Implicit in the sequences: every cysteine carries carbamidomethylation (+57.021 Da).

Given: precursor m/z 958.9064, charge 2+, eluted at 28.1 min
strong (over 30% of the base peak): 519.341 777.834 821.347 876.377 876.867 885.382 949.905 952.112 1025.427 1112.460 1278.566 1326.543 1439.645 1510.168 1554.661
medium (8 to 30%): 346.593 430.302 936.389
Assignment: KANDESNEHSDVIDSQE
Conf.: 0.90
Modifications: none
Elemental formula: C75H117N23O36
Explained intensity: 78%
From protein: Osteopontin (SPP1, P10451)
Species: Homo sapiens
Termini: one end was not made by the enzyme
Assigned peaks: 777.834 = b14^2, 949.905 = parent-H2O^2, 885.382 = b16^2, 1326.543 = b12, 1554.661 = b14, 1439.645 = b13, 1025.427 = b9, 876.377 = b16-H2O^2, 876.867 = b16-NH3^2, 1112.460 = b10, 821.347 = b15^2

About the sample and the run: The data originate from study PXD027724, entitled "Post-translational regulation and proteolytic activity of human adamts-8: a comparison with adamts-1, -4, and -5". Species of origin: Homo sapiens. The sample: material: recombinant osteopontin in vitro digest; treatment: ADAMTS8 digestion. Cleavage enzyme: trypsin. Peptides were fragmented with CID and the spectra were recorded on Orbitrap Fusion Lumos.